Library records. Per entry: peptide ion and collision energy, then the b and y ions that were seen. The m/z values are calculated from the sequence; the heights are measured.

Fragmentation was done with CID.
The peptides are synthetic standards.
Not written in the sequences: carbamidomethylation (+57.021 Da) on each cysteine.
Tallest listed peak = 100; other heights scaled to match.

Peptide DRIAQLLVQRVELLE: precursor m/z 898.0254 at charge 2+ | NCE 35
261.145 | 1 <y2>;
272.135 | 1 <b2>;
374.229 | 3 <y3>;
385.219 | 2 <b3>;
405.745 | 1 <b7^2+>;
443.753 | 1 <y7^2+>;
455.279 | 1 <b8^2+>;
456.257 | 2 <b4>;
493.287 | 1 <y8^2+>;
503.271 | 1 <y4>;
519.309 | 1 <b9^2+>;
584.315 | 7 <b5>;
597.359 | 7 <b10^2+>;
602.340 | 1 <y5>;
606.372 | 1 <y10^2+>;
646.893 | 5 <b11^2+>;
670.401 | 1 <y11^2+>;
697.399 | 20 <b6>;
711.415 | 25 <b12^2+>;
758.441 | 7 <y6>;
762.461 | 1 <y13^2+>;
767.957 | 11 <b13^2+>;
810.483 | 40 <b7>;
840.512 | 100 <y14^2+>;
886.499 | 2 <y7>;
909.552 | 12 <b8>;
985.568 | 10 <y8>;
1037.610 | 8 <b9>;
1098.652 | 13 <y9>;
1193.711 | 1 <b10>;
1211.736 | 8 <y10>;
1292.780 | 1 <b11>;
1339.794 | 4 <y11>;
1410.832 | 6 <y12>;
1421.822 | 1 <b12>;
1523.916 | 8 <y13>;
1534.906 | 1 <b13>

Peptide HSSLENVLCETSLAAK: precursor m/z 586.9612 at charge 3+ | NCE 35
213.111 | 1 <b4^2+>;
218.150 | 9 <y2>;
225.098 | 1 <b2>;
245.155 | 1 <y5^2+>;
277.632 | 1 <b5^2+>;
289.187 | 10 <y3>;
312.130 | 1 <b3>;
334.654 | 5 <b6^2+>;
360.200 | 2 <y7^2+>;
384.188 | 76 <b7^2+>;
402.271 | 15 <y4>;
425.214 | 3 <b4>;
440.730 | 100 <b8^2+>;
489.303 | 19 <y5>;
496.758 | 56 <y9^2+>;
520.745 | 41 <b9^2+>;
546.292 | 9 <y10^2+>;
554.257 | 8 <b5>;
603.313 | 2 <y11^2+>;
635.790 | 21 <b11^2+>;
667.835 | 3 <y12^2+>;
668.300 | 35 <b6>;
679.306 | 17 <b12^2+>;
719.393 | 36 <y7>;
724.377 | 3 <y13^2+>;
735.848 | 9 <b13^2+>;
767.368 | 69 <b7>;
771.367 | 50 <b14^2+>;
879.424 | 90 <y8>;
880.452 | 67 <b8>;
992.508 | 26 <y9>;
1040.483 | 3 <b9>;
1169.526 | 1 <b10>;
1270.573 | 1 <b11>

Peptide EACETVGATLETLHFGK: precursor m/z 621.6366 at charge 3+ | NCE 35
176.105 | 1 <y3^2+>;
201.087 | 1 <b2>;
204.134 | 1 <y2>;
301.176 | 1 <y5^2+>;
351.203 | 2 <y3>;
351.700 | 2 <y6^2+>;
361.118 | 1 <b3>;
416.222 | 1 <y7^2+>;
472.764 | 4 <y8^2+>;
488.262 | 2 <y4>;
490.160 | 1 <b4>;
523.287 | 5 <y9^2+>;
558.806 | 8 <y10^2+>;
587.317 | 59 <y11^2+>;
591.208 | 2 <b5>;
601.346 | 2 <y5>;
636.851 | 28 <y12^2+>;
687.375 | 100 <y13^2+>;
690.276 | 1 <b6>;
702.393 | 1 <y6>;
747.298 | 1 <b7>;
751.896 | 91 <y14^2+>;
756.854 | 1 <b14^2+>;
818.335 | 2 <b8>;
830.388 | 1 <b15^2+>;
831.911 | 25 <y15^2+>;
858.898 | 1 <b16^2+>;
867.430 | 2 <y16^2+>;
919.383 | 1 <b9>;
944.520 | 1 <y8>;
1032.467 | 1 <b10>;
1045.568 | 1 <y9>;
1116.605 | 1 <y10>;
1161.509 | 1 <b11>;
1173.626 | 1 <y11>;
1262.557 | 1 <b12>;
1272.695 | 1 <y12>

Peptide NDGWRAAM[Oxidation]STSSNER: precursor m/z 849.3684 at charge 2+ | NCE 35
287.099 | 1 <b3>;
304.162 | 1 <y2>;
386.180 | 1 <b7^2+>;
418.204 | 1 <y3>;
464.195 | 1 <y8^2+>;
473.178 | 1 <b4>;
503.214 | 1 <b9^2+>;
505.237 | 1 <y4>;
592.269 | 1 <y5>;
597.254 | 1 <b11^2+>;
613.283 | 1 <y11^2+>;
629.279 | 2 <b5>;
640.770 | 1 <b12^2+>;
693.316 | 2 <y6>;
697.791 | 1 <b13^2+>;
700.316 | 1 <b6>;
706.323 | 1 <y12^2+>;
734.833 | 100 <y13^2+>;
762.313 | 1 <b14^2+>;
771.353 | 2 <b7>;
780.348 | 2 <y7>;
792.347 | 1 <y14^2+>;
918.389 | 1 <b8>;
927.384 | 1 <y8>;
998.421 | 1 <y9>;
1005.421 | 3 <b9>;
1069.458 | 3 <y10>;
1106.468 | 1 <b10>;
1193.500 | 1 <b11>;
1225.559 | 1 <y11>;
1280.532 | 1 <b12>;
1394.575 | 1 <b13>;
1411.638 | 1 <y12>;
1523.618 | 3 <b14>

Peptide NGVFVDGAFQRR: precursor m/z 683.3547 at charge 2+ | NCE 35
271.140 | 22 <b3>;
331.220 | 1 <y2>;
367.706 | 100 <y6^2+>;
418.208 | 7 <b4>;
425.220 | 3 <y7^2+>;
459.279 | 1 <y3>;
474.754 | 2 <y8^2+>;
517.277 | 5 <b5>;
548.288 | 6 <y9^2+>;
596.299 | 1 <b11^2+>;
597.823 | 7 <y10^2+>;
606.347 | 1 <y4>;
626.333 | 6 <y11^2+>;
632.304 | 23 <b6>;
677.384 | 1 <y5>;
689.325 | 1 <b7>;
734.406 | 95 <y6>;
760.362 | 1 <b8>;
849.433 | 2 <y7>;
907.431 | 1 <b9>;
948.501 | 2 <y8>;
1035.489 | 3 <b10>;
1095.569 | 2 <y9>;
1191.591 | 10 <b11>;
1194.638 | 1 <y10>